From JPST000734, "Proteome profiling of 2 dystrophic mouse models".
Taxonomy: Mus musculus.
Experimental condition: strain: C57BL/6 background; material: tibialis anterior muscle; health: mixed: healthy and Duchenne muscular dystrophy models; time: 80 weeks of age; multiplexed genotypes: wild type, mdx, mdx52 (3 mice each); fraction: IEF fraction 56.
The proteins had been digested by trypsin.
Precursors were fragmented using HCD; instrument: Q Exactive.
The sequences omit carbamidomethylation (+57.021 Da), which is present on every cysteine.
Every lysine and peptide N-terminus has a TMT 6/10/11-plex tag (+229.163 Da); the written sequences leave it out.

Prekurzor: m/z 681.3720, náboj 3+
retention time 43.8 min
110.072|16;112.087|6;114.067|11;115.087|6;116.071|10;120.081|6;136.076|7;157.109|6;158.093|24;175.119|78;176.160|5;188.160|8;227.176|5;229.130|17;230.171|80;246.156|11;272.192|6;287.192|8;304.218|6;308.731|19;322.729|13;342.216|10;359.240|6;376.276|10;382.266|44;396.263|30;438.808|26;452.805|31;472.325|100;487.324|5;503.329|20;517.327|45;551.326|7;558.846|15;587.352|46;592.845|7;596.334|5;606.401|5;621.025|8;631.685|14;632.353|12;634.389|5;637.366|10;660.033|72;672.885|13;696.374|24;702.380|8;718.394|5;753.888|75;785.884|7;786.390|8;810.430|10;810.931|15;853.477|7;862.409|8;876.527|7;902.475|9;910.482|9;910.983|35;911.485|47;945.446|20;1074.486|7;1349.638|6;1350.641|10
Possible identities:
* GKFLEM[Oxidation]CDDLLAR - probable
Elemental formula: C83[13C]8H150N20[15N]2O26S2; Theoretical neutral mass: 2041.0742 Da; Mass error: +9.8 ppm; Matched intensity: 53%; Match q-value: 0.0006; Species: Mus musculus; Neutral mass: 2041.094 Da; Order not shown by the fragments: none
What each peak is: 112.087 Imm-R-NH3; 120.081 Imm-F; 157.109 y1-H2O; 158.093 y1-NH3; 175.119 y1; 229.130 y2-NH3; 230.171 whole tag; 246.156 y2; 287.192 b1; 322.729 b2++; 342.216 y3-NH3; 359.240 y3; 396.263 b3++; 452.805 b4++; 472.325 y4; 517.327 b5++; 587.352 y5; 660.033 precursor-CH4SO+++; 702.380 y6; 785.884 b9++; 786.390 b9++ 13C; 862.409 y7; 945.446 y8-CH4SO; 1074.486 y9-CH4SO